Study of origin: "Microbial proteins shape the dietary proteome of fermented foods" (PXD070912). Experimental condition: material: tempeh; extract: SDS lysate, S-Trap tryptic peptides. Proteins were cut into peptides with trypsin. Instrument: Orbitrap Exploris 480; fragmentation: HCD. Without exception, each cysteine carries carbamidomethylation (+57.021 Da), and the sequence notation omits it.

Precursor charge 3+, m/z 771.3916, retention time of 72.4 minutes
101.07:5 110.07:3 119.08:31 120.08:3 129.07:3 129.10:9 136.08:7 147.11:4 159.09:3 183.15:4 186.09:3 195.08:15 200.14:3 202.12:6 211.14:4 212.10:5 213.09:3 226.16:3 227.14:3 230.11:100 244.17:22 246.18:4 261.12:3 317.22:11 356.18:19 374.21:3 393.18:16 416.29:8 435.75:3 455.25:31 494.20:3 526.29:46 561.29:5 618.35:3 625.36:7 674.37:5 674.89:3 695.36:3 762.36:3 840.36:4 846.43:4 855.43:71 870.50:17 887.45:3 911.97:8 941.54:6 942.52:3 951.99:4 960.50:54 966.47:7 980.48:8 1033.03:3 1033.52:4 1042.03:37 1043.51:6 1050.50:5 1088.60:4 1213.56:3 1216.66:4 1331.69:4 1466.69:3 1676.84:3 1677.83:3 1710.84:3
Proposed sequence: TQYPLPGSHDQFAPVLSTEPK (0.99)
Modifications: none
Molecular formula: C105H158N26O33
Theoretical neutral mass: 2311.1485 Da
Backbone bonds with an ion: 13 of 20
Observed mass: 2311.153 Da
What each peak is:
| m/z | ion |
|---|---|
| 230.11 | b2 |
| 855.43 | y16++ |
| 960.50 | y18++ |
| 1042.03 | y19++ |
| 244.17 | y2 |
| 356.18 | y3-NH3 |
| 870.50 | y8 |
| 393.18 | b3 |
| 129.10 | y1-H2O |
| 911.97 | y17++ |
| 136.08 | immonium Y |
| 941.54 | y9 |
| 202.12 | a2 |
| 101.07 | immonium Q |
| 561.29 | y5 |
| 212.10 | b2-H2O |
| 674.37 | y6 |
| 147.11 | y1 |
| 183.15 | PL-CO internal |
| 1216.66 | y11 |
| 951.99 | y18-NH3++ |
| 1033.52 | y19-NH3++ |
| 846.43 | y16-H2O++ |
| 1331.69 | y12 |
| 211.14 | PL internal |
| 1088.60 | y10 |
| 110.07 | immonium H |
| 261.12 | YP internal |
| 435.75 | y8++ |
| 1033.03 | y19-H2O++ |
| 494.20 | PGSHD internal |
| 374.21 | YPL internal |
| 227.14 | y2-NH3 |
| 120.08 | immonium F |
| 226.16 | y2-H2O |
| 213.09 | b2-NH3 |